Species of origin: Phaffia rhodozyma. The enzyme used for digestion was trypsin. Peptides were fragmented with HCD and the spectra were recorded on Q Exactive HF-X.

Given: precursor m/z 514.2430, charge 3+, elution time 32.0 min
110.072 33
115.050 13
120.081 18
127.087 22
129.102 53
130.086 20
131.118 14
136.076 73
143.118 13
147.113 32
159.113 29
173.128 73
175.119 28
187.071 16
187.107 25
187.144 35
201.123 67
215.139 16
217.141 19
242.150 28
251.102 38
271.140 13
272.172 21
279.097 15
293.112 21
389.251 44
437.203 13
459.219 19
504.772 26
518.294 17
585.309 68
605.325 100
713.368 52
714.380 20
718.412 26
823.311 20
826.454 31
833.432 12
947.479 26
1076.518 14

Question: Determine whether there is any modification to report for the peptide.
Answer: Yes, the peptide has a diglycine remnant of ubiquitin on K11.

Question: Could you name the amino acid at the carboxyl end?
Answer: K, lysine.

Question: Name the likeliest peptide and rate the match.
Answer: VSDYENDLSEK[+114.0429]K - very high

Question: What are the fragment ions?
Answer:
129.102 → y1-H2O
130.086 → y1-NH3
136.076 → Imm-Y
147.113 → y1
159.113 → a2
187.107 → b2
389.251 → y2
459.219 → int. SEK[+114.0429]
518.294 → y3
605.325 → y4
718.412 → y5
823.311 → b7
833.432 → y6
947.479 → y7
1076.518 → y8

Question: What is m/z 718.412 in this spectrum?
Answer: m/z 718.412 represents y5, namely the last 5 residues (LSEKK), charge 1+.

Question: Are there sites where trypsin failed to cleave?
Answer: It has none.

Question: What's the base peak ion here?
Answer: The ion at m/z 605.325 is y4, corresponding to the last 4 residues (SEKK), charge 1+.

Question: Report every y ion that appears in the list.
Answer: y1, y2, y3, y4, y5, y6, y7 and y8.